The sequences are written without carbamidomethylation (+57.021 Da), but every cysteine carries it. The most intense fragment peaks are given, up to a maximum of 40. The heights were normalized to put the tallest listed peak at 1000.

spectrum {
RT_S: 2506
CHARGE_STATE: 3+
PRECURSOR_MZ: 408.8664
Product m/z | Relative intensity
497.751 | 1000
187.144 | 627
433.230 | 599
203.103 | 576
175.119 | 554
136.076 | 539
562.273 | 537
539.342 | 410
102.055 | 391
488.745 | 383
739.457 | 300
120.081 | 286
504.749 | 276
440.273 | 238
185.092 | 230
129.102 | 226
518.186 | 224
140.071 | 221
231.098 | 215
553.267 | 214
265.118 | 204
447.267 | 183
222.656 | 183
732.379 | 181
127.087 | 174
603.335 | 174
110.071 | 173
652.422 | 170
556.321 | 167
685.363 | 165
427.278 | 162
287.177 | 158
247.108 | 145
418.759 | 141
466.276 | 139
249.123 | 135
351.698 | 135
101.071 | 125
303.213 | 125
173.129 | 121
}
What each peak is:
175.119 y1 +R
222.656 y3++ +LR
287.177 y4++ +E
351.698 y5++ +E
433.230 y6++ +Y
497.751 y7++ +E
562.273 y8++ +E
231.098 b2 +TE
427.278 y3-NH3
556.321 y4-NH3
685.363 y5-NH3
488.745 y7-H2O++
553.267 y8-H2O++
203.103 a2
102.055 imm E
136.076 imm Y
Candidate sequences:
1. TEEYEELRR (99%)
Error: -0.7 ppm
Bonds covered: 7 of 8
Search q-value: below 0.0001
Protein match: Paramyosin (DPMN_112278, A0A9D4QQI0)
Order not fixed by the main ion series: L7-R8
Another precursor seems to contribute: QEYDEAGPSIVHRK/4 at m/z 407.96, with y2 303.213, y3 440.273, y4 539.342, y5 652.422, y6 739.457

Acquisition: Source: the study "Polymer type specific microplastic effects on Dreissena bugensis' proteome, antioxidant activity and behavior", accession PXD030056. Sample source (organism): Dreissena rostriformis bugensis. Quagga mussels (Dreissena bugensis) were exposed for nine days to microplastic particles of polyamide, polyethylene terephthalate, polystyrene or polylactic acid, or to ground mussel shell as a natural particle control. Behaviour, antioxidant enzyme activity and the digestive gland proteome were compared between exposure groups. The sample: material: digestive gland. Digest: trypsin. Source instrument: Q Exactive HF-X.